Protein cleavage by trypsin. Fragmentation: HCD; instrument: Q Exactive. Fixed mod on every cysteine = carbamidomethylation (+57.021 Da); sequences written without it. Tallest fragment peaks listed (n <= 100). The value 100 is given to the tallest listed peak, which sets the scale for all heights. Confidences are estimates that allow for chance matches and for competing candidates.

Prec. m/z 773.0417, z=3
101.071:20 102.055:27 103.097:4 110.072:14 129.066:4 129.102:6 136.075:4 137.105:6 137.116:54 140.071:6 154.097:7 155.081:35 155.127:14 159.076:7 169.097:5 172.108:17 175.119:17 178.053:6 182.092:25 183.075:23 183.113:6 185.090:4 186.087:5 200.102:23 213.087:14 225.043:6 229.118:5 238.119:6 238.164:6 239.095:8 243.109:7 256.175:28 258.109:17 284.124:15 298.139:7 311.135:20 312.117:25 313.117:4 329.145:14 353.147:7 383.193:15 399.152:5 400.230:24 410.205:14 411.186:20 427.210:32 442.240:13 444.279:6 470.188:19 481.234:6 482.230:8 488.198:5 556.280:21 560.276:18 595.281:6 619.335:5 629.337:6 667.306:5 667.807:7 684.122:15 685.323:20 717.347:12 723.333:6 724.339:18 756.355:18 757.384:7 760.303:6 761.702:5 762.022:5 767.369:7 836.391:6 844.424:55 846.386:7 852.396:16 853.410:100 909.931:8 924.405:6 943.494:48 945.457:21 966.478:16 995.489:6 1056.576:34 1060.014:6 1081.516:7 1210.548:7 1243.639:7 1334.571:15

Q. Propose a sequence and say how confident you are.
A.
  QAEVANQETK(+8.01)EDLPAENGETK(+8.01), firm

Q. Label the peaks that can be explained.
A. a1 101.071 | imm(E) 102.055 | y1-18 137.116 | y1 155.127 | internal PA 169.097 | a2 172.108 | b2-18 182.092 | b2-17 183.075 | internal AN 186.087 | b2 200.102 | internal EV 229.118 | y2-18 238.164 | internal NQ 243.109 | y2 256.175 | internal QE 258.109 | internal PAE 298.139 | b3-18 311.135 | b3-17 312.117 | b3 329.145 | b4-18 410.205 | b4-17 411.186 | y8^2 427.210 | y4 442.240 | b5-18 481.234 | b5-17 482.230 | y5 556.280 | b6-18 595.281 | y6-18 667.306 | b12-17^2 667.807 | y6 685.323 | b7-18 723.333 | y7 756.355 | prec-17^3 767.369 | y8-17 836.391 | b8-18 852.396 | y8 853.410 | y16^2 909.931 | y17^2 945.457 | y10 1081.516 | y11 1210.548 | b12-17 1334.571

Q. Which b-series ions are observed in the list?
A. b2 and b3.

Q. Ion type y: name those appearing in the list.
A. y1, y2, y4, y5, y6, y7, y8, y10, y11, y16 and y17.

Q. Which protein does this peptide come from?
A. Non-histone chromosomal protein HMG-14 (HMGN1, P05114), residues 62 to 82.

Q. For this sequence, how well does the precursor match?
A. m/z calculated: 773.0423. Resulting error: -0.8 ppm.